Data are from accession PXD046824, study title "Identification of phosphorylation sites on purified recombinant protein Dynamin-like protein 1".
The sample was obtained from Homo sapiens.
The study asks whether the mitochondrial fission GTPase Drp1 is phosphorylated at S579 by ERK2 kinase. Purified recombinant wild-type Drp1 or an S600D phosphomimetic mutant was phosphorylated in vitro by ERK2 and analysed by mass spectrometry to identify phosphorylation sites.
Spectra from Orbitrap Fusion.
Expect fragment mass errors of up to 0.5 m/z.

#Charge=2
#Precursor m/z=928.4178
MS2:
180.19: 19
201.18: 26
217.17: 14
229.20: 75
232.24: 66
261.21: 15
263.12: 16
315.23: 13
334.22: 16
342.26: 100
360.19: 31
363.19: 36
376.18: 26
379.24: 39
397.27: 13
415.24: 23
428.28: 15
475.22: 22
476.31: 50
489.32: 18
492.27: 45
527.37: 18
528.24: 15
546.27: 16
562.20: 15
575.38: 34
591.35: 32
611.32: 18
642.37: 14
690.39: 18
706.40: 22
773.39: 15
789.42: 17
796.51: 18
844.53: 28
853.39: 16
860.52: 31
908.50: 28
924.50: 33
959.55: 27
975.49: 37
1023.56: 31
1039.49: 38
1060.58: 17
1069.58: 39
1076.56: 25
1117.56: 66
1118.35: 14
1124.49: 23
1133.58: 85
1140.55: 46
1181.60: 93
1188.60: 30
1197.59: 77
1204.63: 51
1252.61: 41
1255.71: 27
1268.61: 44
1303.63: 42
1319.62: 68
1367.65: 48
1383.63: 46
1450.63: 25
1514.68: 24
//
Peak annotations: y2 = 232.24, y3 = 379.24, y4 = 492.27, y5 = 591.35, y6 = 706.40, y7 = 853.39, y8 = 924.50, y9 = 1039.49, y10 = 1140.55, y11 = 1197.59, y12 = 1268.61, y13 = 1383.63, y14 = 1514.68, b2 = 229.20, b3 = 342.26, y4-NH3 = 475.22, b6-NH3 = 642.37, a2 = 201.18, a8 = 789.42
Call: LDLMDAGTDAM[+15.9949]DVLM[+15.9949]GR
Match confidence: 0.95
PTMs: oxidation on M11 and oxidation on M15; Elemental formula: C74H126N20O29S3; Calculated mass: 1854.8162 Da; Precursor mass error: +2.6 ppm; Matched intensity: 37%; Protein: Dynamin-1-like protein (DNM1L, O00429); Observed mass: 1854.821 Da; Residues the ladder does not order: L1-D2, G16-R17